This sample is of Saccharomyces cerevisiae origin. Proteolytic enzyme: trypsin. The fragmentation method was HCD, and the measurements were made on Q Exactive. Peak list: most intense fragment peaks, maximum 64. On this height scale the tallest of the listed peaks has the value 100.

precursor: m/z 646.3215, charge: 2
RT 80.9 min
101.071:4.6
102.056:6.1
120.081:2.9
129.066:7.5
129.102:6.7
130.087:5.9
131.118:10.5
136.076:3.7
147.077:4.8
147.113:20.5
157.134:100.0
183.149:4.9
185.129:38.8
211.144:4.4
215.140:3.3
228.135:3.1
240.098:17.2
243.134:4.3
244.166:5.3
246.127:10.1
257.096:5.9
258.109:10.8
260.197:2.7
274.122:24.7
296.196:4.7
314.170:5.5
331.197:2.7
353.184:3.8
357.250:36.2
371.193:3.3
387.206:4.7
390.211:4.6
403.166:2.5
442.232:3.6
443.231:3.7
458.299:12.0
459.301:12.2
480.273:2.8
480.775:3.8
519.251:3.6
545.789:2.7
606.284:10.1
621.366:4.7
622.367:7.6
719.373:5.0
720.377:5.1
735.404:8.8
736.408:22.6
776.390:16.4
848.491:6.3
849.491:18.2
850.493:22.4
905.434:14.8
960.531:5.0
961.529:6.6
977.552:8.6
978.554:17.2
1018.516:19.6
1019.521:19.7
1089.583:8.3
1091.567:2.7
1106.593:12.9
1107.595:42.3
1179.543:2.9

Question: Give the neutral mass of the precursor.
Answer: Neutral mass: 1290.628 Da; formula: (m/z − 1.00728) × 2.

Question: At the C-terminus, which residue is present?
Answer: The residue is arginine (R).

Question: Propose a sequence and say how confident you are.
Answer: IC[+57.0215]LEGLSEGASR
Posterior probability: 99%
Competing matches: none

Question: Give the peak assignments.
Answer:
102.056	imm(E)
246.127	a2
274.122	b2
387.206	b3
390.211	y4
519.251	y5
606.284	y6
719.373	y7
776.390	y8
905.434	y9
1018.516	y10
1019.521	y10 isotope

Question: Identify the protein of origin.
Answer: Nucleolar pre-ribosomal-associated protein 2 (URB2, P47108), residues 445 to 456.